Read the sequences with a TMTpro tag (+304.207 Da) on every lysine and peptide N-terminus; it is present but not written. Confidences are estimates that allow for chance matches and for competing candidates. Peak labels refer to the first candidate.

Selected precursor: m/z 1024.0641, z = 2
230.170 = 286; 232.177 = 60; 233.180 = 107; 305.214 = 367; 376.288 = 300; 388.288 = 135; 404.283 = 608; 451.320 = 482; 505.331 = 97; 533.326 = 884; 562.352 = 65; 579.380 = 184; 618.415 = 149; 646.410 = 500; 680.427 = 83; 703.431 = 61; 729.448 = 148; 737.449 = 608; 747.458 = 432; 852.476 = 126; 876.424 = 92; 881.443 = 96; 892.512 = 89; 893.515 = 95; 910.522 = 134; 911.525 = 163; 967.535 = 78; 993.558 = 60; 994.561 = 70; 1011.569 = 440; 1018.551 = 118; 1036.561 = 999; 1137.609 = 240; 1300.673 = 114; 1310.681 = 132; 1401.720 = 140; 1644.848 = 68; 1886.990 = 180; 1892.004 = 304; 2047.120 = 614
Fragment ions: {"y1 +K": 451.320, "y2 +Q": 579.380, "y3 +T": 680.427, "y4 +G": 737.449, "y5 +D": 852.476, "y7 +PS": 1036.561, "y8 +T": 1137.609, "y9 +Y": 1300.673, "y10 +T": 1401.720, "b1 +V": 404.283, "b2 +E": 533.326, "b3 +I": 646.410, "b4 +T": 747.458, "b5 +Y": 910.522, "b6 +T": 1011.569, "b9 +PSD": 1310.681, "y2-17": 562.352, "y7-18": 1018.551, "b4-18": 729.448, "b5-18": 892.512, "b6-18": 993.558, "a1": 376.288, "a2": 505.331, "a3": 618.415, "precursor": 2047.120, "intact tag": 305.214, "b5-18 isotope": 893.515, "b6-18 isotope": 994.561}
Possible identities:
1) VEITYTPSDGTQK (prob. 0.99)
Calculated mass: 2046.1130 Da
Share of listed intensity explained: 84%
Backbone bonds with an ion: 11 of 12
Source protein: Isocitrate dehydrogenase [NADP] cytoplasmic (IDH1, O75874)
Residues: 152-164
Neutral mass: 2046.114 Da
Order not fixed by the main ion series: P7-S8

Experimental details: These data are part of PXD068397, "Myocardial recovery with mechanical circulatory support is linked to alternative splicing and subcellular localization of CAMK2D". organism=Homo sapiens. Protease: trypsin. Instrument | Q Exactive HF-X. Where isotope peaks gave a fragment's charge, it was converted to its singly charged m/z.